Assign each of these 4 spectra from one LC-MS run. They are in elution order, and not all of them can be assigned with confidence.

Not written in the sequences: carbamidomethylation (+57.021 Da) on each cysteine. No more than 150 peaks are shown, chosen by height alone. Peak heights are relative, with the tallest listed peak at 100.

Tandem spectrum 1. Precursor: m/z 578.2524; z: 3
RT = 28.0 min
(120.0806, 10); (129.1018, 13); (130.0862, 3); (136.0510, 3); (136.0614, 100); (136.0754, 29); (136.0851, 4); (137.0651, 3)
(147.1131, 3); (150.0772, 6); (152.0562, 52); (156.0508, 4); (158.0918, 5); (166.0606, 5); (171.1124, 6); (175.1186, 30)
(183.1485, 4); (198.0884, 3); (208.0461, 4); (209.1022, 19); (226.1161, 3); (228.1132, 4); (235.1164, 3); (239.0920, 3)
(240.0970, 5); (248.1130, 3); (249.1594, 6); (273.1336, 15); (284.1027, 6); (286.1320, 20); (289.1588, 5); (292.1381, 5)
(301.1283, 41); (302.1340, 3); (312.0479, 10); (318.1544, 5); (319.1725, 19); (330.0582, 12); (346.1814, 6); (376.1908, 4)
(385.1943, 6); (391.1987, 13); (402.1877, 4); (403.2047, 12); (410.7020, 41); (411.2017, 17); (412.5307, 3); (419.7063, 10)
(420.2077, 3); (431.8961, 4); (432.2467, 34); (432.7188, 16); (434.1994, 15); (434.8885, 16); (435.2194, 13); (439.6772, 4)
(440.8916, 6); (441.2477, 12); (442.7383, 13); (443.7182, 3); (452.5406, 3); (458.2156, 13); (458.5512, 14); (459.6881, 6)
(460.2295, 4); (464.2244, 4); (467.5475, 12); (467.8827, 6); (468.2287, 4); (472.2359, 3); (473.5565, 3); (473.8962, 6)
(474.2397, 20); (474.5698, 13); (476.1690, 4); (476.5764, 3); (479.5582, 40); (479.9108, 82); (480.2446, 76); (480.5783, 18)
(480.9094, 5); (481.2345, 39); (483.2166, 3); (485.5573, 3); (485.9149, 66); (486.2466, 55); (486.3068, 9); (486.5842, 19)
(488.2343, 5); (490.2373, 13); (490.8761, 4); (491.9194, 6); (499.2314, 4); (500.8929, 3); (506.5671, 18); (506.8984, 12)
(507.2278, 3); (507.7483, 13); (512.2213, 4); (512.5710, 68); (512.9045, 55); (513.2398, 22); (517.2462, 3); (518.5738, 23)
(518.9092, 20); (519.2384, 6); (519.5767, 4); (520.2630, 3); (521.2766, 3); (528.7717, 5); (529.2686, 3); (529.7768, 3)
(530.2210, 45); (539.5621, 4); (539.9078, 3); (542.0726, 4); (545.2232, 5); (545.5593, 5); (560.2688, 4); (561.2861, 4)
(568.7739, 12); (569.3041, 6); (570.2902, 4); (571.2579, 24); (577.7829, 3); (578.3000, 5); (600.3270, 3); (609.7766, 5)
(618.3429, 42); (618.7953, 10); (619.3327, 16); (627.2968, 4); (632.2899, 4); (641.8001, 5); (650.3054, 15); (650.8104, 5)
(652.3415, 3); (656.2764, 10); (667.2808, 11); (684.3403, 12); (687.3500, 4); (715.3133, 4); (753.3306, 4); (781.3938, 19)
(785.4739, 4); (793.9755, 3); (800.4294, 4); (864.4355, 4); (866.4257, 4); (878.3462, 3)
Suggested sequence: TPHYGSQT(+79.97)PLHDGSR
Probability correct: 98%
Also possible: none found
PTMs: phosphorylation on T8
Chemical formula: C70H106N23O27P
Backbone bonds with an ion: 8 of 14
Species: Homo sapiens
Precursor neutral mass: 1731.735 Da
Annotated peaks:
y1: 175.1186
y3: 319.1725
y4: 434.1994
y5: 571.2579
y5++: 286.1320
y6: 684.3403
y7: 781.3938
y7++: 391.1987
y13+++: 512.2213
b4: 499.2314
y1-NH3: 158.0918
y8-H3PO4: 864.4355
y8-H3PO4++: 432.7188
y11-H3PO4++: 568.7739
y12-H3PO4++: 650.3054
b3-H2O: 318.1544
b7-H2O: 753.3306
a2: 171.1124
Imm-Y: 136.0754
y12-H3PO4++ isotope: 650.8104

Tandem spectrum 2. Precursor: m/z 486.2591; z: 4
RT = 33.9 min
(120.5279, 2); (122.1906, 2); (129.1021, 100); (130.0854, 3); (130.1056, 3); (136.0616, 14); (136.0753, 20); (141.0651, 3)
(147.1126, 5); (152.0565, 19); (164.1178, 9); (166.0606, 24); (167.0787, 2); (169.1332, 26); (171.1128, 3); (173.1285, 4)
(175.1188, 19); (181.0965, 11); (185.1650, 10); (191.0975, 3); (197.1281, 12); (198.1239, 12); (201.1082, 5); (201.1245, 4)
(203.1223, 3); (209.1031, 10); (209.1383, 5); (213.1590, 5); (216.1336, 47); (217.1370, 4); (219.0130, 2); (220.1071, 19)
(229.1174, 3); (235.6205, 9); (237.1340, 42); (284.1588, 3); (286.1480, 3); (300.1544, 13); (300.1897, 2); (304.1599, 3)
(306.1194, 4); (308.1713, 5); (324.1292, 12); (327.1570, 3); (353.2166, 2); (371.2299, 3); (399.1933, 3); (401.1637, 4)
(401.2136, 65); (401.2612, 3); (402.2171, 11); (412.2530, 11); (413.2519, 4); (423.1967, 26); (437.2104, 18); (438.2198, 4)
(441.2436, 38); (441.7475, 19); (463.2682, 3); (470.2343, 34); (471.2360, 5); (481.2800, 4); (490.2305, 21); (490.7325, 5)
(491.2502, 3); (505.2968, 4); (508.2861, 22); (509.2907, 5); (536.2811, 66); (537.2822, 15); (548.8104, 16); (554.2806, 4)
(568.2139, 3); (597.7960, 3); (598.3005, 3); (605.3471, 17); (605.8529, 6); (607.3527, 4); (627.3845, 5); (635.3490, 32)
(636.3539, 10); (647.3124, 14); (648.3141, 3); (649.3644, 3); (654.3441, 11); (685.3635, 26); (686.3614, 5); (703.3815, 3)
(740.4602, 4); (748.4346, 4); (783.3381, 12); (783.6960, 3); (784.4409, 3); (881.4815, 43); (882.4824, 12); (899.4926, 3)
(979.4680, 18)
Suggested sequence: VHADLVISKPVSKS(+79.97)PER
Probability correct: 99%
Also possible: none found
PTMs: phosphorylation on S14
Chemical formula: C82H141N24O28P
Backbone bonds with an ion: 13 of 16
Species: Homo sapiens
Precursor neutral mass: 1941.007 Da
Annotated peaks:
y1: 175.1188
y2: 304.1599
y3: 401.2136
y3++: 201.1082
y4: 568.2139
y6: 783.3381
y8: 979.4680
y8++: 490.2305
y8+++: 327.1570
y9++: 554.2806
y10++: 597.7960
y11++: 654.3441
b2: 237.1340
b3: 308.1713
b4: 423.1967
b5: 536.2811
b6: 635.3490
b7: 748.4346
y2-H2O: 286.1480
y4-H3PO4: 470.2343
y4-H3PO4++: 235.6205
y6-H3PO4: 685.3635
y8-H3PO4: 881.4815
y8-H3PO4++: 441.2436
y9-H3PO4++: 505.2968
y10-H3PO4++: 548.8104
y11-H3PO4++: 605.3471
a2: 209.1383
a5: 508.2861
a6: 607.3527
internal PV-CO: 169.1332
internal IS-CO: 173.1285
internal LV-CO: 185.1650
internal PV: 197.1281
internal SK-H2O: 198.1239
internal IS: 201.1245
internal HA: 209.1031
internal LV: 213.1590
internal SK: 216.1336
internal DL: 229.1174
internal PVS: 284.1588
internal ADL: 300.1544
internal VIS: 300.1897
internal HAD: 324.1292
internal SKPV: 412.2530
internal HADL: 437.2104
internal SK isotope: 217.1370
y3 isotope: 402.2171
y8-H3PO4++ isotope: 441.7475
y4-H3PO4 isotope: 471.2360
y8++ isotope: 490.7325
a5 isotope: 509.2907
b5 isotope: 537.2822
y10++ isotope: 598.3005
y11-H3PO4++ isotope: 605.8529
b6 isotope: 636.3539
y6-H3PO4 isotope: 686.3614
y8-H3PO4 isotope: 882.4824

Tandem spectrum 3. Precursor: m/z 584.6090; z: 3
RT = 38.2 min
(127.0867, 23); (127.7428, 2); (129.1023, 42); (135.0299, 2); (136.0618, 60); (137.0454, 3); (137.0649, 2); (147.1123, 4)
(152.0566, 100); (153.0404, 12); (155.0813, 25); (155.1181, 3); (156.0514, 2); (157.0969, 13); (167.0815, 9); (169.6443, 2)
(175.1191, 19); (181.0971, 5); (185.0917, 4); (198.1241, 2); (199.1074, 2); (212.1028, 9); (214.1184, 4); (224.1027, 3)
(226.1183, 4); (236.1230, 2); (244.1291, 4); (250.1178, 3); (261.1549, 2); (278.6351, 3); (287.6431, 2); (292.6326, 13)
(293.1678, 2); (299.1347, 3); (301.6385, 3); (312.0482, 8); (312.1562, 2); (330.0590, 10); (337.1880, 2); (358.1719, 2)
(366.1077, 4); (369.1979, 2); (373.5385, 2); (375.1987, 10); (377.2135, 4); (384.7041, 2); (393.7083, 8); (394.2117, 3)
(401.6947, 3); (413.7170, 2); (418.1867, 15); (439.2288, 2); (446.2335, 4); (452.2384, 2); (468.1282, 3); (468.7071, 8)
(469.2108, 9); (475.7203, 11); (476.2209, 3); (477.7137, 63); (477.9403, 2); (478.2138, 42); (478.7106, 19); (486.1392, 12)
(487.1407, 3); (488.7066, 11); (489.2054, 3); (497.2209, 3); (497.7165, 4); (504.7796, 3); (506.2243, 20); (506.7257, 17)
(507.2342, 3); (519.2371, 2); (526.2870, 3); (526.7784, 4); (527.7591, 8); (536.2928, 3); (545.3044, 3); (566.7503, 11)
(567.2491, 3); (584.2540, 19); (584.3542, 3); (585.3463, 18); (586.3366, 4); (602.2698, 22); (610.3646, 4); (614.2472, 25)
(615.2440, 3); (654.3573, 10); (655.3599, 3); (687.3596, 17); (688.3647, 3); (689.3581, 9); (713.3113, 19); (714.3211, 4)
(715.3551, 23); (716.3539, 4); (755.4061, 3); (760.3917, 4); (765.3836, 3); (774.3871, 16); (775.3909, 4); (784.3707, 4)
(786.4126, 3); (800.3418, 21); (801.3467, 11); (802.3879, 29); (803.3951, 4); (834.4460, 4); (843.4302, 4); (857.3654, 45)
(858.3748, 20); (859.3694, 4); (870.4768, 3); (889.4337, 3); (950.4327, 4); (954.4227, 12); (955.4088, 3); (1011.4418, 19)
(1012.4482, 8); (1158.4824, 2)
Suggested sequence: RTCPSLSPTS(+79.97)PLNNK
Probability correct: 95%
Also possible: none found
PTMs: phosphorylation on S10
Chemical formula: C69H119N22O27PS
Backbone bonds with an ion: 8 of 14
Species: Homo sapiens
Precursor neutral mass: 1750.805 Da
Annotated peaks:
y1: 147.1123
y2: 261.1549
y3: 375.1987
y5++: 293.1678
y8: 950.4327
y8++: 475.7203
y9++: 519.2371
b3: 418.1867
b5: 602.2698
b5++: 301.6385
b6: 715.3551
b7: 802.3879
b7++: 401.6947
y1-H2O: 129.1023
y2-NH3: 244.1291
y3-NH3: 358.1719
y6-H3PO4: 654.3573
y7-H3PO4: 755.4061
b5-H2O++: 292.6326
b7-H2O: 784.3707
a6: 687.3596
a7: 774.3871
y8++ isotope: 476.2209
y6-H3PO4 isotope: 655.3599
a6 isotope: 688.3647
b6 isotope: 716.3539
a7 isotope: 775.3909
b7 isotope: 803.3951

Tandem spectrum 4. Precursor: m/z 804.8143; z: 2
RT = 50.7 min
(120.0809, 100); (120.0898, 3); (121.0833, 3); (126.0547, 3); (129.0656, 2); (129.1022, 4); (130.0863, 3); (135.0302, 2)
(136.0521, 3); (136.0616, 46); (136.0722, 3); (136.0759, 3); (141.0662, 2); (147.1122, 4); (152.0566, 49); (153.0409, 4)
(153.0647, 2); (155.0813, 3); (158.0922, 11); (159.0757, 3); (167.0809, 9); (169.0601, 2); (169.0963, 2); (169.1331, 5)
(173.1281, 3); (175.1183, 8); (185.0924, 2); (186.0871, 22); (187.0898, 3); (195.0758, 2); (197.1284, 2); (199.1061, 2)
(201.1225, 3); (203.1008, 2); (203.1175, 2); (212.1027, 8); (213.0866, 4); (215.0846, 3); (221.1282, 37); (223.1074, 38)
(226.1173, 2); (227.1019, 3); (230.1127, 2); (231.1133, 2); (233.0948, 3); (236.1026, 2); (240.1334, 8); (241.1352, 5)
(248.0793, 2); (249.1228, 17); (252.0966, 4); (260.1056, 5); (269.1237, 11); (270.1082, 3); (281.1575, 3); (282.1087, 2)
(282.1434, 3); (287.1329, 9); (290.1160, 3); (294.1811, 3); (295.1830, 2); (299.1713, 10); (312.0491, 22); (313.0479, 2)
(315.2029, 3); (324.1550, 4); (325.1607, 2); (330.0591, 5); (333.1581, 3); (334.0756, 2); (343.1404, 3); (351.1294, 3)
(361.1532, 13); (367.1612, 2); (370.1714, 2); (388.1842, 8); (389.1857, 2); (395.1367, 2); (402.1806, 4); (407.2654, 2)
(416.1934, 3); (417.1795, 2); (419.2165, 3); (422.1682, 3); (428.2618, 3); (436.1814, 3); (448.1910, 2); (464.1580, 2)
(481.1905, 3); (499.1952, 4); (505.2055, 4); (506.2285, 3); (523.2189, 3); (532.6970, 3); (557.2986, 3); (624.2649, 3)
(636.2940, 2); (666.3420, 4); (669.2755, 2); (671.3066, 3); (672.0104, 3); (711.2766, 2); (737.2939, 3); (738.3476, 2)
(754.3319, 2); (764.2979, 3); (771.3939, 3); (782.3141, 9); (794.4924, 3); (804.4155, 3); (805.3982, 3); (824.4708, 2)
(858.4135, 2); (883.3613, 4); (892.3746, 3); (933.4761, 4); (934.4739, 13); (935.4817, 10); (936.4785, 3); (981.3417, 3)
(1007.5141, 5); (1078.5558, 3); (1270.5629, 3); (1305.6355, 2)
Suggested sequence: AGMTSS(+79.97)PDATTGQTFG
Probability correct: 50%
Also possible: AGMTSSPDAT(+79.97)TGQTFG [25%]; AGMTSSPDATT(+79.97)GQTFG [10%]; AGMTS(+79.97)SPDATTGQTFG [5%]
Positional isomers that this scan does not fully resolve.
Species: Homo sapiens
Precursor neutral mass: 1607.614 Da
Annotated peaks (best match):
y2: 223.1074
y3: 324.1550
b2: 129.0656
b3: 260.1056
b4: 361.1532
b5: 448.1910
b4-H2O: 343.1404
b10-H2O: 981.3417
a4: 333.1581
internal TGQ-H2O: 269.1237
internal TGQ: 287.1329
internal GMT: 290.1160
internal TTGQ: 388.1842
Imm-F: 120.0809
Imm-F isotope: 121.0833
internal TTGQ isotope: 389.1857

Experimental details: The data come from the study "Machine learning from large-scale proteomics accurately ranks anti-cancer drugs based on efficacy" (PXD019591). Sampled organism(s): Homo sapiens. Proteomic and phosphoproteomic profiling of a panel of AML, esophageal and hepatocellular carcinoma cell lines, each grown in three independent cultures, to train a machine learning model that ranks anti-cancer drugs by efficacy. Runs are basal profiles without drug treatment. Conditions of this sample: material: cancer cell line. Enzyme used for proteolysis: trypsin. Mass spectrometer Q Exactive Plus, fragmentation HCD.